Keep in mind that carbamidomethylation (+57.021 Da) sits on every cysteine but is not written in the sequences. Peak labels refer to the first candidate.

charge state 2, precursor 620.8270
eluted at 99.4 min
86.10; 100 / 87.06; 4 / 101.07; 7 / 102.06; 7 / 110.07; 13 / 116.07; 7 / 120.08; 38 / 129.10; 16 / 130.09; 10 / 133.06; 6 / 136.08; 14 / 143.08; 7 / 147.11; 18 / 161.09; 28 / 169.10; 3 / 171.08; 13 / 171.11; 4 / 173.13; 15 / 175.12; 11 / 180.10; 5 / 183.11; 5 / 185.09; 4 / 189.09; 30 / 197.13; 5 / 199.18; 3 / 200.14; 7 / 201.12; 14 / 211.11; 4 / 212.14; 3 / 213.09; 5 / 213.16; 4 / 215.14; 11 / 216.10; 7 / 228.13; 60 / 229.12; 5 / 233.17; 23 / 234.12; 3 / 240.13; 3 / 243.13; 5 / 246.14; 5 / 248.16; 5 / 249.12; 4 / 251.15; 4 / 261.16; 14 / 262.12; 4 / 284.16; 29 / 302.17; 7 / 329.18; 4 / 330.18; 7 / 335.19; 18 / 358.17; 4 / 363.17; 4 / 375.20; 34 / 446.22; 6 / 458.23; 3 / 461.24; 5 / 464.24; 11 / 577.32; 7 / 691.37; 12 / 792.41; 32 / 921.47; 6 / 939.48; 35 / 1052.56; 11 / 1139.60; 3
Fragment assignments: 147.11 is y1 +K, 248.16 is y2 +T, 335.19 is y3 +S, 464.24 is y4 +E, 577.32 is y5 +L, 691.37 is y6 +N, 792.41 is y7 +T, 939.48 is y8 +F, 1052.56 is y9 +L, 1139.60 is y10 +S, 189.09 is b2 +TS, 302.17 is b3 +L, 129.10 is y1-18, 130.09 is y1-17, 446.22 is y4-18, 921.47 is y8-18, 461.24 is y8-18^2+, 171.08 is b2-18, 284.16 is b3-18, 161.09 is a2, 173.13 is internal SL-28, 183.11 is internal SL-18, 200.14 is internal NL-28, 201.12 is internal SL, 215.14 is internal LE-28, 216.10 is internal TN, 228.13 is internal NL, 233.17 is internal LF-28, 243.13 is internal LE, 249.12 is internal FT, 261.16 is internal LF, 329.18 is internal TNL, 363.17 is internal FTN, 86.10 is Imm-L/I, 87.06 is Imm-N, 102.06 is Imm-E, 120.08 is Imm-F
ID: TSLFTNLESTK
Reliability: 99%
Mods: none
Theoretical neutral mass: 1239.6347 Da
Precursor mass error: +3.8 ppm
Matched intensity: 78%
Backbone bonds with an ion: 10 of 10
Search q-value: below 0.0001
Organism: Caenorhabditis elegans
Neutral mass: 1239.639 Da
Residues the ladder does not order: none

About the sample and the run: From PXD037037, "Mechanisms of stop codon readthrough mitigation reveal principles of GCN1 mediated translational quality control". The study covers Caenorhabditis elegans and Homo sapiens. Digestion of the proteins employed trypsin. Setup: Q Exactive HF, HCD.